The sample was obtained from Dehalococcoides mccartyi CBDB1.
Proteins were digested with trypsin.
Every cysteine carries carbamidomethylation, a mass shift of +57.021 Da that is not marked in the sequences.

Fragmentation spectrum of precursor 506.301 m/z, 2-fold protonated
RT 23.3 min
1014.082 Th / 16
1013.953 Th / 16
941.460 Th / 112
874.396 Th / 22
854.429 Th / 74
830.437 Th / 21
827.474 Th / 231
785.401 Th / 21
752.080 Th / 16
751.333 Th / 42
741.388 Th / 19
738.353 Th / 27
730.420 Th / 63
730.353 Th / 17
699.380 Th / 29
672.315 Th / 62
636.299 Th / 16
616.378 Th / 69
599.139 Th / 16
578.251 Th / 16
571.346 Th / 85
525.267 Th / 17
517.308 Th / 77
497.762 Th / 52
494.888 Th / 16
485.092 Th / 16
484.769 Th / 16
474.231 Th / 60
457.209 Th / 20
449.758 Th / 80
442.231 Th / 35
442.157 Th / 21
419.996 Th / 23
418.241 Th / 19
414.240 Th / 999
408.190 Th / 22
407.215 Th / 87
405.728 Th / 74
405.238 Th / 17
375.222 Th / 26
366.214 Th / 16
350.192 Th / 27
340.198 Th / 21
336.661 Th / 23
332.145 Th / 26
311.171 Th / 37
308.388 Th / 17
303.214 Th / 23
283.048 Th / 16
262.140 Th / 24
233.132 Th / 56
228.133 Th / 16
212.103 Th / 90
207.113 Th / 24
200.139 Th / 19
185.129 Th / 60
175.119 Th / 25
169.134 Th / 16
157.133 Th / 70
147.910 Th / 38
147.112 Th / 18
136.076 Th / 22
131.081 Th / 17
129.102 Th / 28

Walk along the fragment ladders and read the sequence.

A precursor at m/z 506.301 with charge 2+ means a neutral mass of 1010.587 Da.

y ladder as read from the C-terminus, with water plus a proton (19.018) as the base:
y1 147.112: +128.094 = K
y2 303.214: +156.102 = R
y3 418.241: +115.027 = D
y4 517.308: +99.067 = V
y5 616.378: +99.070 = V
y6 730.420: +114.042 = N
y7 827.474: +97.054 = P
Taking the last y ion from MH+ leaves 184.12 = a gap consistent with A + L/I

Sequence with mass gaps: <184.12>PNVVDRK.

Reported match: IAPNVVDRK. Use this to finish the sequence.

Gap 184.12 -> IA (184.121)
Total: 1010.587 Da calculated, 1010.587 Da from the precursor.

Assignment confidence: high
Fragment annotation:
129.102	y1-H2O
147.112	y1
157.133	a2
185.129	b2
212.103	internal PN
303.214	y2
311.171	internal PNV
405.238	y7-H2O^2
405.728	y7-NH3^2
414.240	y7^2
418.241	y3
449.758	y8^2
517.308	y4
525.267	internal PNVVD
616.378	y5
730.420	y6
827.474	y7